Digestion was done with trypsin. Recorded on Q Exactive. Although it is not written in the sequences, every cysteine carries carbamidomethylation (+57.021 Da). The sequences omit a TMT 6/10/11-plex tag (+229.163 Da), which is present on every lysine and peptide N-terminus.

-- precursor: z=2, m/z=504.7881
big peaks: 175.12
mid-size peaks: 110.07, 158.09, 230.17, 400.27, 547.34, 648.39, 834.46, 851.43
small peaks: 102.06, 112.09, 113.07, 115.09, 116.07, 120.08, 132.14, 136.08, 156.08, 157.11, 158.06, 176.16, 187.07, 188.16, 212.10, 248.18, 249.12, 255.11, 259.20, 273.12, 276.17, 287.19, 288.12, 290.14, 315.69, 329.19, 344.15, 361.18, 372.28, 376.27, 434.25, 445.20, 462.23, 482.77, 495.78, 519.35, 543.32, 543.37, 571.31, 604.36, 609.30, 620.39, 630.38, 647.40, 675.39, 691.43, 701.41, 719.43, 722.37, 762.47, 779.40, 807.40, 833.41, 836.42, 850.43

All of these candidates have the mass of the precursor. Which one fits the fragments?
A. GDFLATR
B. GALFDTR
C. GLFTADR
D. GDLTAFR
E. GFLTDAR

Best fit: C
b and y ions matched: 5 for A, 5 for B, 12 for C, 4 for D and 9 for E.

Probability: 99%
Annotation:
112.09 imm. R-NH3
120.08 imm. F
157.11 y1-H2O
158.09 y1-NH3
175.12 y1
187.07 int AD
230.17 intact tag
249.12 int FT
259.20 a1
273.12 y2-NH3
287.19 b1
288.12 int TAD
290.14 y2
344.15 y3-NH3
361.18 y3
372.28 a2
400.27 b2
445.20 y4-NH3
462.23 y4
495.78 p-H2O++
519.35 a3
547.34 b3
609.30 y5
620.39 a4
630.38 b4-H2O
648.39 b4
691.43 a5
701.41 b5-H2O
719.43 b5
722.37 y6
834.46 b6